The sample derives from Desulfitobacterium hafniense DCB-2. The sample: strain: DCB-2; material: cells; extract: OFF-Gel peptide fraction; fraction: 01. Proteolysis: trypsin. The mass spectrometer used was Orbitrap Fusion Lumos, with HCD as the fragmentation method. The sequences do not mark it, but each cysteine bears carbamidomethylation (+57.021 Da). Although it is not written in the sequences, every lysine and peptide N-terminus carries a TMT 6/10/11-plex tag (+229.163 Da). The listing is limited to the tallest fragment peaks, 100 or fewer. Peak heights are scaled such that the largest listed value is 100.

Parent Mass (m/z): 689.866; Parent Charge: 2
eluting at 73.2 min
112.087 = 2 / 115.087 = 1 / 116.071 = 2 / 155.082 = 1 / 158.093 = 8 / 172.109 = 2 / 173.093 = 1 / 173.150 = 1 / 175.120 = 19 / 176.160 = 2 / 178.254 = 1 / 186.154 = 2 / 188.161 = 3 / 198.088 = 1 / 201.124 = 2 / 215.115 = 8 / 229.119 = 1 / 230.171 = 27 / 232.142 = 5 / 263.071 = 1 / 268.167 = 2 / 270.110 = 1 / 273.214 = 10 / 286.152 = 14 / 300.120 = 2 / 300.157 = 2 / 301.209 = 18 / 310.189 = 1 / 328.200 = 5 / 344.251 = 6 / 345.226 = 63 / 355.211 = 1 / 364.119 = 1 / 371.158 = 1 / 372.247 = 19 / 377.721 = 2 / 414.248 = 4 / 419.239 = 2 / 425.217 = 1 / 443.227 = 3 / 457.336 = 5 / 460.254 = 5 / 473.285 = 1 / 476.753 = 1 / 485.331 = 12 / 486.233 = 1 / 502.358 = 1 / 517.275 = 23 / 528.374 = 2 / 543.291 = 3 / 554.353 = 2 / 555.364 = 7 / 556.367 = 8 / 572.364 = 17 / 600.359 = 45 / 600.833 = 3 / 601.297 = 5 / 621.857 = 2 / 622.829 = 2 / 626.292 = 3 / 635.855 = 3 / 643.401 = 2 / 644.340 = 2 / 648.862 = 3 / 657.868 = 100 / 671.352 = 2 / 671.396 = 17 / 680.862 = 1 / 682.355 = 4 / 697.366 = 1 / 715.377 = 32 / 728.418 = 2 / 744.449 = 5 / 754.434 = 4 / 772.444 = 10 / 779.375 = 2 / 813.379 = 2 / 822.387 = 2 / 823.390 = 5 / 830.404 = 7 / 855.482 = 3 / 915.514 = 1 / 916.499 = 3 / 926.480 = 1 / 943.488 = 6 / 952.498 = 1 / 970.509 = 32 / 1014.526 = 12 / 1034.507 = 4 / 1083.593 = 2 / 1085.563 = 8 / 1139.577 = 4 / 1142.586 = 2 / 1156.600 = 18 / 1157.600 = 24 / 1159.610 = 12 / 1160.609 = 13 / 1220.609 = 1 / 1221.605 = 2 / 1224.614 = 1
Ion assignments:
112.087 → immonium R-NH3
158.093 → y1-NH3
175.120 → y1
215.115 → y2-NH3
230.171 → cleaved tag
232.142 → y2
273.214 → a1
300.157 → internal ALD
301.209 → b1
328.200 → y3-NH3
344.251 → a2
345.226 → y3
364.119 → internal TM(+15.99)D
372.247 → b2
443.227 → y4-NH3
457.336 → a3
460.254 → y4
485.331 → b3
543.291 → y5-CH4SO
572.364 → a4
600.359 → b4
643.401 → a5
644.340 → y6-CH4SO
657.868 → precursor-CH4SO²⁺
671.396 → b5
680.862 → precursor-H2O²⁺
715.377 → y7-CH4SO
744.449 → a6
754.434 → b6-H2O
772.444 → b6
779.375 → y7
830.404 → y8-CH4SO
855.482 → b7-CH4SO
943.488 → y9-CH4SO
970.509 → b8-CH4SO
1014.526 → y10-CH4SO
1034.507 → b8
1083.593 → b9-CH4SO
Call: AALDATM(+15.99)DLGR
Est. probability: 99%
Modifications: oxidation on M7 | Formula: C54[13C]4H100N15[15N]O20S | Matched intensity: 69% | Bond coverage: 10 of 10 | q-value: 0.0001